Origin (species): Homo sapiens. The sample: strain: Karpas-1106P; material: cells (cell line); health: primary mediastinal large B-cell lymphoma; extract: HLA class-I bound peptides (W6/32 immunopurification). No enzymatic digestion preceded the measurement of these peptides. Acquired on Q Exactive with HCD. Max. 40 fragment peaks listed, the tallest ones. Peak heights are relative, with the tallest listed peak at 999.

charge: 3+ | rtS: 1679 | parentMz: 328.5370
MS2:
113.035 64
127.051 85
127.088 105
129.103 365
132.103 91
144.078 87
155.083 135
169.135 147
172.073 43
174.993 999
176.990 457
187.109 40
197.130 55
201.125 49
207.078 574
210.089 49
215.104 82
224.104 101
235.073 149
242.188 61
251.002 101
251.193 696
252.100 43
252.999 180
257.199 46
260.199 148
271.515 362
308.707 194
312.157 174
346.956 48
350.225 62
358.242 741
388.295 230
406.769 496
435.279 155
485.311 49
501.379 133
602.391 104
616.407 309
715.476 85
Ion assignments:
y1 +I 132.103
y2 +K 260.199
y3 +K 388.295
y4 +L 501.379
y4++ 251.193
y5 +D 616.407
y5++ 308.707
y6 +V 715.476
y6++ 358.242
y7++ +P 406.769
y7+++ 271.515
y8++ +G 435.279
b2 +NG 172.073
y2-H2O 242.188
b3-NH3 252.100
a2 144.078
int(GP-CO) 127.088
int(GP) 155.083
int(PV-CO) 169.135
int(VD-CO) 187.109
int(PV) 197.130
int(VD) 215.104
int(KK) 257.199
int(PVD) 312.157
int(DLKK) 485.311
Suggested sequence: NGPVDLKKI (confidence 99%)
Mods: none
Formula: C44H78N12O13
Calculated mass: 982.5811 Da
Intensity explained: 58%
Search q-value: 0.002
Source protein: Caspase-3 (CASP3, P42574)
Species: Homo sapiens
Neutral mass: 982.589 Da
Order not fixed by the main ion series: none